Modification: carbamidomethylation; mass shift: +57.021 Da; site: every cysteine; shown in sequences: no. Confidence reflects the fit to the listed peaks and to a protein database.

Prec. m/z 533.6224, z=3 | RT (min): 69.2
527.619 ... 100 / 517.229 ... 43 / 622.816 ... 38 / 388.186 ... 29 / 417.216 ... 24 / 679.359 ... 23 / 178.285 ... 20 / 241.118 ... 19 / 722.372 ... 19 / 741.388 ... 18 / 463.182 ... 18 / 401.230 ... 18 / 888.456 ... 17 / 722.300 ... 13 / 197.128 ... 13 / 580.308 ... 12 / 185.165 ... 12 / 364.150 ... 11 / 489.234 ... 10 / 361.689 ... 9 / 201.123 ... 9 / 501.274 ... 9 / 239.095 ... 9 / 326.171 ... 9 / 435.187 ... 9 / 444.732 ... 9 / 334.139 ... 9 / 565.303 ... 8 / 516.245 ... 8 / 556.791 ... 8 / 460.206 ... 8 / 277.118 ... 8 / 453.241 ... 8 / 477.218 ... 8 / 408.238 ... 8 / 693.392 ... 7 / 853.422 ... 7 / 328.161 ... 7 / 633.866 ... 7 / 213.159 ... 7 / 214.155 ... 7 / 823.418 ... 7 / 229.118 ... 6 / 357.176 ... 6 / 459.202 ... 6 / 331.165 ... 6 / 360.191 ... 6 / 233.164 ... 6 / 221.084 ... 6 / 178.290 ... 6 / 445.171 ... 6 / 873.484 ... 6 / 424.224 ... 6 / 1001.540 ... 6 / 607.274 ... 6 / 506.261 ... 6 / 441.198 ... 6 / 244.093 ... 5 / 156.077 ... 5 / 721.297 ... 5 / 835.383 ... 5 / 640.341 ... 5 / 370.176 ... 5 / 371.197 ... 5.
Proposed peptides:
1. QLLDQLFTEHQVK, 99%
Formula: C72H115N19O22; Error: -0.6 ppm; Intensity explained: 37%; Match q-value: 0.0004; Protein match: Transcriptional activator protein LysR (lysR, P03030); Protein's organism: Escherichia coli; Precursor neutral mass: 1597.845 Da; Order not fixed by the main ion series: Q1-L2, E9-K13
What each peak is: p-H2O^3 = 527.619, y10^2 = 622.816, y11^2 = 679.359, y6 = 741.388, y7 = 888.456, b5-H2O = 580.308, y8^2 = 501.274, y7^2 = 444.732, y9^2 = 565.303, y9-NH3^2 = 556.791, y11^3 = 453.241, b6-H2O = 693.392, a2 = 214.155, internal-LDQ = 357.176, y8 = 1001.540, y5 = 640.341, y6^2 = 371.197

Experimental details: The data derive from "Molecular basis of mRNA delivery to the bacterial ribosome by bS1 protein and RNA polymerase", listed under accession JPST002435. This one is from Escherichia coli. Recorded for this sample: fraction: peptide SEC fraction 11. Digestion of the proteins employed trypsin. Data were collected on Orbitrap Fusion Lumos.